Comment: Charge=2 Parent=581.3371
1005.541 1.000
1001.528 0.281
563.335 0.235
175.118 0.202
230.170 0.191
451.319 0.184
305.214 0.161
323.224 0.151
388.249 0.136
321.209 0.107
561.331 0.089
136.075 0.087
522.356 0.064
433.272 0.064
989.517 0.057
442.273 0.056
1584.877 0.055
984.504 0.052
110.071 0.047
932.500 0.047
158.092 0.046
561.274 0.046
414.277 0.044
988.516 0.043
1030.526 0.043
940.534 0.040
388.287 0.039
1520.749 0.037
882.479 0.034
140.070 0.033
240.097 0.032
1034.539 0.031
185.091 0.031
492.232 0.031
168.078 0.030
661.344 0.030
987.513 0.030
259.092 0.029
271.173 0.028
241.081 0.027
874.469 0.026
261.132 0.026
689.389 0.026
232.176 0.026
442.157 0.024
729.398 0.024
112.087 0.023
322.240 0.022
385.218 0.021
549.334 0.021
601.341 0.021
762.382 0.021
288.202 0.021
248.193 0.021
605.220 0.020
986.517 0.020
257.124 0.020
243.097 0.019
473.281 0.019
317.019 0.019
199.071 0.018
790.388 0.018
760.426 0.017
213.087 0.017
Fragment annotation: 175.118 = y1; 288.202 = y2; 473.281 = y4; 601.341 = y5; 729.398 = y6; 433.272 = b1; 561.331 = b2; 689.389 = b3; 760.426 = b4; 874.469 = b5; 158.092 = y1-17; 271.173 = y2-17; 385.218 = y3-17; 112.087 = imm(R-17); 305.214 = whole tag
Sequence: [TMTpro]-QQQANLR
Estimated probability: 90%
Modified residues: a TMTpro tag on the N-terminus
Molecular formula: C42[13C]7H85N15[15N]2O15
Precursor mass error: +0.8 ppm
Explained intensity: 18%
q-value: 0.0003
Protein's organism: Mus musculus
Neutral mass: 1160.660 Da

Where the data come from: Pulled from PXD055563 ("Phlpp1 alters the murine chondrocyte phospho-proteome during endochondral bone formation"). Biological source: Mus musculus. The sample: material: chondrocytes; extract: total protein (unenriched); fraction: 06. The digestion used trypsin. Mass spectrometer: Orbitrap Fusion Lumos.